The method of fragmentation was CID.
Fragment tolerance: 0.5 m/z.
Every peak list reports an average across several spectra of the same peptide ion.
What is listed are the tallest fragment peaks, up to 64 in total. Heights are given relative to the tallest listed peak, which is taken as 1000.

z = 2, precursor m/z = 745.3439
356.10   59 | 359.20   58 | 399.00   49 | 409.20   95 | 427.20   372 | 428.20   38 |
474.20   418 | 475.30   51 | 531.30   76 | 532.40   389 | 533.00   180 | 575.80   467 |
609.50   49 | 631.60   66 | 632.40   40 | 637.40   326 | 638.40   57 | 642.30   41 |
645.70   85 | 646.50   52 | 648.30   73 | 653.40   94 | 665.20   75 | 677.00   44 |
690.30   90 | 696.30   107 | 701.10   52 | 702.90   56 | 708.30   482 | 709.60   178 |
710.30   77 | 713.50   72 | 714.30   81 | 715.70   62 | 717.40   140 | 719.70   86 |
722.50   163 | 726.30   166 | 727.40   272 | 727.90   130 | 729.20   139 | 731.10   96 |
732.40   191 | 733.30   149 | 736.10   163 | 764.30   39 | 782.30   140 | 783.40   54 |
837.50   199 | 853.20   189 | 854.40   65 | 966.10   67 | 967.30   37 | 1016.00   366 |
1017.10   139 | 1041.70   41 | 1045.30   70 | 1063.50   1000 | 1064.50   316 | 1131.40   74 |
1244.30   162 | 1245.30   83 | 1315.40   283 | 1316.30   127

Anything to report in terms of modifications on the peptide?
Yes, the following: cyclisation to pyroglutamate on Q1.

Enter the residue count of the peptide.
Number of residues: 13.

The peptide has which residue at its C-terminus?
Arginine, symbol R.

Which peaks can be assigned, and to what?
359.20: y3, 474.20: y4, 637.40: y5, 708.30: y6, 837.50: y7, 1063.50: y9, 532.40: y9++, 575.80: y10++, 427.20: b4, 653.40: b6, 782.30: b7, 853.20: b8, 1131.40: b10, 1244.30: b11, 1315.40: b12, 1045.30: y9-H2O, 409.20: b4-H2O, 764.30: b7-H2O, 399.00: a4, 690.30: y6-H2O or y12++, 736.10: prec-H2O++, 428.20: b4 13C, 475.30: y4 13C, 638.40: y5 13C, 783.40: b7 13C, 1064.50: y9 13C, 1245.30: b11 13C, 1316.30: b12 13C

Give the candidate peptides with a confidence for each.
* Q[-17.0265]DLSPEEAYDLAR, probability 99%

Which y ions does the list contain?
y3, y4, y5, y6, y7, y9 and y10.